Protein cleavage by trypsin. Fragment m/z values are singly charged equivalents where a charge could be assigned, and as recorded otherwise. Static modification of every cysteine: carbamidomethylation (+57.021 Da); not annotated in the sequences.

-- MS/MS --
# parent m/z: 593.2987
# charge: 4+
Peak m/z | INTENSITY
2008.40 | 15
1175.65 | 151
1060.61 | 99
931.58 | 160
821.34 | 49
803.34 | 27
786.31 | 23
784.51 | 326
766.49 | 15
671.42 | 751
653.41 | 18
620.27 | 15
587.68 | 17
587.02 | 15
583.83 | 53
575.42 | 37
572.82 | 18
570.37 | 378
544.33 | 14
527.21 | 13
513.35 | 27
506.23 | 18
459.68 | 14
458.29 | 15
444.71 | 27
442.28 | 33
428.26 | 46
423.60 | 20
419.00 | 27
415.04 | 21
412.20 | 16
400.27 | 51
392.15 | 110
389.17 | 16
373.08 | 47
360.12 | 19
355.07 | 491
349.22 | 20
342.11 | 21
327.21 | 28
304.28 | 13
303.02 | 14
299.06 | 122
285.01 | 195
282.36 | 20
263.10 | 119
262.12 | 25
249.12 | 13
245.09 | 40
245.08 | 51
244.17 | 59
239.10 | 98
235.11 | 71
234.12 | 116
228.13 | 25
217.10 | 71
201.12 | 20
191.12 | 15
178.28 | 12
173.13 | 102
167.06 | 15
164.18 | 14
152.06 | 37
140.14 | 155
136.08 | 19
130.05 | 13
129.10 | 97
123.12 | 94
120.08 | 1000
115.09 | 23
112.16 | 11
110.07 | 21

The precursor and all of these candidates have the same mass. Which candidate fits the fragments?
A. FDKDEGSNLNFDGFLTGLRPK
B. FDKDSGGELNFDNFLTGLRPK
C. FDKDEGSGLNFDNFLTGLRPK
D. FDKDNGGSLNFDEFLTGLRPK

Best fit: D
b and y ions matched: 9 for A, 10 for B, 10 for C and 13 for D.

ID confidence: confident
Annotation: 244.17 y2 +PK, 400.27 y3 +R, 513.35 y4 +L, 570.37 y5 +G, 671.42 y6 +T, 784.51 y7 +L, 931.58 y8 +F, 1060.61 y9 +E, 1175.65 y10 +D, 263.10 b2 +FD, 506.23 b4 +KD, 620.27 b5 +N, 821.34 b8 +GGS, 129.10 y1-18, 653.41 y6-18, 766.49 y7-18, 245.09 b2-18, 803.34 b8-18, 235.11 a2, 173.13 int. SL-28, 201.12 int. SL, 228.13 int. LN, 234.12 int. NF-28, 245.08 int. DE, 262.12 int. NF, 327.21 int. GLR, 392.15 int. FDE, 428.26 int. TGLR, 120.08 immonium F